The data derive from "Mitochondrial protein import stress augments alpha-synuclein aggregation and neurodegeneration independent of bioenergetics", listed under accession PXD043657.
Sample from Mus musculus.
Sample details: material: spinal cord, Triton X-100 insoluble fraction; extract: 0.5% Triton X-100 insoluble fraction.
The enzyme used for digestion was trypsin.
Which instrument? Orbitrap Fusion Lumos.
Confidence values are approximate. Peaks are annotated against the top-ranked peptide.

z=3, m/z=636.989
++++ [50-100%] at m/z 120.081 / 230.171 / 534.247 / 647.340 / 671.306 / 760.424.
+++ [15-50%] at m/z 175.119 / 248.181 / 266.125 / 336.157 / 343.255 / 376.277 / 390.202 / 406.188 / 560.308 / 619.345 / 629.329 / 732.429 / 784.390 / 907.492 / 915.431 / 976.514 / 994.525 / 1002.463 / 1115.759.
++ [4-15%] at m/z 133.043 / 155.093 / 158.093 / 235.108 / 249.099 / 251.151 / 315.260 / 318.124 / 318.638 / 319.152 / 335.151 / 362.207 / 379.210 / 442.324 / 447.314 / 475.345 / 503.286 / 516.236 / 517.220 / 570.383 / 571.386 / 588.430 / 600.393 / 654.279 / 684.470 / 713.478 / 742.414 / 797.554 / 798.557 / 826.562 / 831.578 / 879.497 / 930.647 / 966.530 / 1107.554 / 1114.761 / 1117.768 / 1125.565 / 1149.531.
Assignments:
y1: 175.119
y2: 335.151
y3: 406.188
y4: 534.247
y5: 671.306
y5++: 336.157
y6: 784.390
y7: 915.431
y8: 1002.463
y9: 1149.531
b1: 390.202
b2: 503.286
b3: 560.308
b4: 647.340
b5: 760.424
b6: 907.492
b7: 994.525
b8: 1125.565
y1-NH3: 158.093
y2-NH3: 318.124
y4-H2O: 516.236
y4-NH3: 517.220
y5-NH3: 654.279
b4-H2O: 629.329
b5-H2O: 742.414
b7-H2O: 976.514
b8-H2O: 1107.554
a1: 362.207
a4: 619.345
a5: 732.429
a6: 879.497
a7: 966.530
int FS: 235.108
int LH: 251.151
int HQ: 266.125
int LHQ: 379.210
Imm-F: 120.081
Imm-C(cam): 133.043
intact tag: 230.171
Best candidate: [TMT6plex]-C[Carbamidomethyl]LGSLFSMLHQAC[Carbamidomethyl]R (99%)
Mods: a TMT 6/10/11-plex tag on the N-terminus, carbamidomethylation on C1 and carbamidomethylation on C13 | Bonds covered: 13 of 13 | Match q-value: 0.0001 | Species: Mus musculus